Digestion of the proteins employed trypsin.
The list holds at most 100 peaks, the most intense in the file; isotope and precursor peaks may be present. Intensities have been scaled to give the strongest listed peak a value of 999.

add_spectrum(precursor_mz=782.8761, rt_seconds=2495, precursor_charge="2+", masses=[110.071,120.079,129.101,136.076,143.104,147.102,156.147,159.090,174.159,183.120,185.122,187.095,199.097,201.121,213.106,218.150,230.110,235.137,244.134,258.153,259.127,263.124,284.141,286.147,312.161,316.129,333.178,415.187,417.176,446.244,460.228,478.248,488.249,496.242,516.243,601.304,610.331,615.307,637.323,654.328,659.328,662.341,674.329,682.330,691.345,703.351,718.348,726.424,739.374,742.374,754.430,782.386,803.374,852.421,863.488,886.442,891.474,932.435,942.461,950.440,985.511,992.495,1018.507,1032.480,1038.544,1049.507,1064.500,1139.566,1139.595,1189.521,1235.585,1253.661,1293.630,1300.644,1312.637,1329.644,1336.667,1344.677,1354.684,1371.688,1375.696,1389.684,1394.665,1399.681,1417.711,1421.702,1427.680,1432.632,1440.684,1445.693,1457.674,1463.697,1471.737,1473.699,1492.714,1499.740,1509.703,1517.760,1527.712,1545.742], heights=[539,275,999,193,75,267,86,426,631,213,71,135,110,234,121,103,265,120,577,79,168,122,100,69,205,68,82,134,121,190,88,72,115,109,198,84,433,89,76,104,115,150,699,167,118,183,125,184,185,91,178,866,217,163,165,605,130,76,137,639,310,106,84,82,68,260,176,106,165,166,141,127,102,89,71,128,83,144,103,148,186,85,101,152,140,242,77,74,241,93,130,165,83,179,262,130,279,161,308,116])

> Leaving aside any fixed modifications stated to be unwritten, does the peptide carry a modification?
Yes, the peptide is modified: oxidation on M12.

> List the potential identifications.
* VTEWVFEPSPAM[Oxidation]R [confident]

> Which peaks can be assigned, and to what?
Imm-F (120.079), Imm-W (159.090), b2 (201.121), y2-CH4SO (258.153), b3-H2O (312.161), a4 (488.249), b4 (516.243), y6-CH4SO (610.331), b5 (615.307), y6 (674.329), y7-CH4SO (739.374), y7 (803.374), y8-CH4SO (886.442), y8-H2O (932.435), y8 (950.440), y9-CH4SO (985.511), y9-NH3 (1032.480), y9 (1049.507), y10 (1235.585)

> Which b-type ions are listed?
b2, b4 and b5.

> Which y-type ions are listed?
y6, y7, y8, y9 and y10.